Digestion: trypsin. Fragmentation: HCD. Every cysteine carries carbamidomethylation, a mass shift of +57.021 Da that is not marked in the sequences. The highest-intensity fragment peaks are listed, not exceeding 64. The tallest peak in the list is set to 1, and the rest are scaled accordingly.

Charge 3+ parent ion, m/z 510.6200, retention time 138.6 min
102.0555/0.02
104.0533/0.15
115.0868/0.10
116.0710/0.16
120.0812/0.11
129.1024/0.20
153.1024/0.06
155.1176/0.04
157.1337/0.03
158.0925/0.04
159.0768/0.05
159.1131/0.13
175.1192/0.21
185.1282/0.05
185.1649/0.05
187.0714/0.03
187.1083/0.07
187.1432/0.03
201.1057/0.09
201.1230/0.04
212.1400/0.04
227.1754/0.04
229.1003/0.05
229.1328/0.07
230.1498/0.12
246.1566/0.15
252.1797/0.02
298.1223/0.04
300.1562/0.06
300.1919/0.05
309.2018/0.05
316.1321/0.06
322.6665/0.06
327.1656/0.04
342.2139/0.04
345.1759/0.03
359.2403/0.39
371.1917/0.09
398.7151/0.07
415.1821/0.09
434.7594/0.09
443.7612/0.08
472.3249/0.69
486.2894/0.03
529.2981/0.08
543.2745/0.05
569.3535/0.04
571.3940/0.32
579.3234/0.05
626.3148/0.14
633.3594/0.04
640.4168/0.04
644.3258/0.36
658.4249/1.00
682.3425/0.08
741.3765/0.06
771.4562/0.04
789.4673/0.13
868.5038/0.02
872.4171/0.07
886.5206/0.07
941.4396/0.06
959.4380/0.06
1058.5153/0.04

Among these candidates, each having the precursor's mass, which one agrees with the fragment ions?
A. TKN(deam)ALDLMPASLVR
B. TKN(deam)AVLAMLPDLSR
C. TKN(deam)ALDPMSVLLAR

TKN(deam)ALDPMSVLLAR, choice C.

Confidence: fairly confident, 90%
Labelled peaks: [(104.0533, "imm. M"), (157.1337, "AL-CO internal"), (158.0925, "y1-NH3"), (159.0768, "N(deam)A-CO internal"), (159.1131, "SV-CO internal"), (175.1192, "y1"), (185.1282, "AL internal"), (187.0714, "N(deam)A internal"), (187.1083, "SV internal"), (201.1057, "PM-CO internal"), (212.1400, "b2-H2O"), (227.1754, "LL internal"), (229.1003, "PM internal"), (229.1328, "y2-NH3"), (230.1498, "b2"), (246.1566, "y2"), (298.1223, "PMS-H2O internal"), (300.1562, "N(deam)AL internal"), (300.1919, "SVL internal"), (316.1321, "PMS internal"), (322.6665, "b6 2+"), (327.1656, "b3-H2O"), (342.2139, "y3-NH3"), (345.1759, "b3"), (359.2403, "y3"), (371.1917, "b7 2+"), (415.1821, "N(deam)ALD internal"), (434.7594, "y8-H2O 2+"), (443.7612, "y8 2+"), (472.3249, "y4"), (529.2981, "b5"), (571.3940, "y5"), (626.3148, "b6-H2O"), (640.4168, "y6-H2O"), (644.3258, "b6"), (658.4249, "y6"), (741.3765, "b7"), (771.4562, "y7-H2O"), (789.4673, "y7"), (868.5038, "y8-H2O"), (872.4171, "b8"), (886.5206, "y8"), (941.4396, "b9-H2O"), (1058.5153, "b10")]